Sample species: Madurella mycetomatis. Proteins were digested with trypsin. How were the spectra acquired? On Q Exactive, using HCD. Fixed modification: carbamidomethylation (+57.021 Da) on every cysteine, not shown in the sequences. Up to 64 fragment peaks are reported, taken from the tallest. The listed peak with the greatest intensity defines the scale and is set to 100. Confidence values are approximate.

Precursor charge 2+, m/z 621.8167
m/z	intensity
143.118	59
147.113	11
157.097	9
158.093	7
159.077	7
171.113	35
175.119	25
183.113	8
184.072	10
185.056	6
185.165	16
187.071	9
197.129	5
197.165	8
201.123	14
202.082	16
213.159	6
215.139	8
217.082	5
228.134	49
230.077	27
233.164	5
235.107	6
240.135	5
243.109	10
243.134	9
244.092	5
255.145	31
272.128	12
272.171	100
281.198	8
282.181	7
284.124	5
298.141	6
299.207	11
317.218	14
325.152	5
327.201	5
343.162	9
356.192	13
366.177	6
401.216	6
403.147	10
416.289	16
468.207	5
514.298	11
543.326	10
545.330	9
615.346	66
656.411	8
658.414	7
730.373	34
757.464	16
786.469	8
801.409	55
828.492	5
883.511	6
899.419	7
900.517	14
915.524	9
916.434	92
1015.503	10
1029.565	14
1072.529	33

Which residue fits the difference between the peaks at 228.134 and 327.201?
With a residue mass of 99.068, valine (V) matches the gap of 99.067.

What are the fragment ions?
175.119 (y1) | 272.171 (y2) | 401.216 (y3) | 514.298 (y4) | 615.346 (y5) | 730.373 (y6) | 801.409 (y7) | 916.434 (y8) | 1015.503 (y9) | 1072.529 (y10) | 171.113 (b2) | 228.134 (b3) | 327.201 (b4) | 158.093 (y1-NH3) | 255.145 (y2-NH3) | 143.118 (a2) | 299.207 (a4) | 157.097 (internal GV) | 159.077 (internal DA-CO) | 187.071 (internal DA) | 197.129 (internal TL-H2O) | 215.139 (internal TL) | 217.082 (internal DT) | 243.134 (internal LE) | 343.162 (internal GVDA) | 403.147 (internal DADT)

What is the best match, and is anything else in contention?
{"GLGVDADTLEPR": "almost certain, 99%"}